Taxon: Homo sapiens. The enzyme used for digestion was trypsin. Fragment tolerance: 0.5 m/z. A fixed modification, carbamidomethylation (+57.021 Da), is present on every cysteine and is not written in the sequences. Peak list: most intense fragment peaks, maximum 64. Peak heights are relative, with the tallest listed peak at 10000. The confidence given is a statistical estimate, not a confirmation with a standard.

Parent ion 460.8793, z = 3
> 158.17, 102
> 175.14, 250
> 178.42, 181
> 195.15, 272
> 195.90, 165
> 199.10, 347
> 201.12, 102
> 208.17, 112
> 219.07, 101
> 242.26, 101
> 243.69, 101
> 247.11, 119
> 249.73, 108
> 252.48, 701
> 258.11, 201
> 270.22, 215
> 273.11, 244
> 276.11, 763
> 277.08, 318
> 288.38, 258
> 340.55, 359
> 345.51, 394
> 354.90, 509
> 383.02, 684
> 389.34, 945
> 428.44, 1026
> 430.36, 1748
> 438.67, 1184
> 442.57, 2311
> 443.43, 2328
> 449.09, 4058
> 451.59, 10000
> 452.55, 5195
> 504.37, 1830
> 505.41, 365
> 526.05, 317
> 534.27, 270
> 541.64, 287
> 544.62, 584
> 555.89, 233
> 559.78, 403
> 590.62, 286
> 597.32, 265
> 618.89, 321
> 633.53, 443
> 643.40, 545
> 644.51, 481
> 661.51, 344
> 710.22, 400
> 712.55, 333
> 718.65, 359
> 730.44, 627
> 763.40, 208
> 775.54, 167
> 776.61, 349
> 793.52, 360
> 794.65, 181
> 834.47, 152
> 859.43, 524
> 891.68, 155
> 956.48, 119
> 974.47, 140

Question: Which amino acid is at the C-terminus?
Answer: R, that is, arginine.

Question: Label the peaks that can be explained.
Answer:
ion	m/z
y1	175.14
y2	276.11
y3	389.34
b9-18^2+	430.36
y4	504.37
y4 iso1	505.41
y9^2+	526.05
y5	633.53
b7	661.51
b9-18	859.43

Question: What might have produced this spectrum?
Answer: EGGSKSDSEDITR
Confidence: secure

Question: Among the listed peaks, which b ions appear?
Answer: b7.

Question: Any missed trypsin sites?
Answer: 1, on the C-terminal side of K5.

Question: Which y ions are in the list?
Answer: y1, y2, y3, y4, y5 and y9.